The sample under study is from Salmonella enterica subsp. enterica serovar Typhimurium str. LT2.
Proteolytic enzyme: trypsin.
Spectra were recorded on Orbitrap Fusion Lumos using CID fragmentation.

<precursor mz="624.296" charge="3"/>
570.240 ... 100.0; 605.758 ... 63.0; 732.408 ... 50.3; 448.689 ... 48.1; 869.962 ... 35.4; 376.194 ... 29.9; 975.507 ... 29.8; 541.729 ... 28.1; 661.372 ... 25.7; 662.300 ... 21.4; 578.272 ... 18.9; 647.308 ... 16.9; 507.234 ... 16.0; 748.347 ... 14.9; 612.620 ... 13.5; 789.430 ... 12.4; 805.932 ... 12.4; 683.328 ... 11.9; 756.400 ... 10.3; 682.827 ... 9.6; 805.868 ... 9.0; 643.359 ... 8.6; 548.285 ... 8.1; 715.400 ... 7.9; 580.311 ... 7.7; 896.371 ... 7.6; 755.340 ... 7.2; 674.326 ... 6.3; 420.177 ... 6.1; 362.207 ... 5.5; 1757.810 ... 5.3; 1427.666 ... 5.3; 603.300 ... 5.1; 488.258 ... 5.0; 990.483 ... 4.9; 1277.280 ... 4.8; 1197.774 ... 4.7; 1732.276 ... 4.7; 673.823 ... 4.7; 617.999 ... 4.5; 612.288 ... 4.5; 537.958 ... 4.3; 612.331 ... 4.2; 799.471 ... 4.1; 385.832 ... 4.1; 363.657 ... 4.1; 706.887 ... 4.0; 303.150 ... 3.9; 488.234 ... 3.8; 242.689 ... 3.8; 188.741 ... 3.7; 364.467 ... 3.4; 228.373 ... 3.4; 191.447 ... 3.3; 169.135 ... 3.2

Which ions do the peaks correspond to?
{"376.19": "y4", "507.23": "y5", "578.27": "y6", "420.18": "y8 2+", "896.37": "y9", "448.69": "y9 2+", "541.73": "y10 2+", "570.24": "y11 2+", "605.76": "y12 2+", "662.30": "y13 2+", "755.34": "y14 2+", "805.87": "y15 2+", "362.21": "b3", "548.29": "b4", "661.37": "b5", "732.41": "b6", "789.43": "b7", "975.51": "b8", "643.36": "b5-H2O"}

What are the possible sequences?
  LFTWLAGWGNM(ox)AMSGGR	99%

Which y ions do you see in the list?
y4, y5, y6, y8, y9, y10, y11, y12, y13, y14 and y15.

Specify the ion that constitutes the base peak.
m/z 570.240 is labelled y11 2+, which refers to the last 11 residues (GWGNMAMSGGR), charge 2+.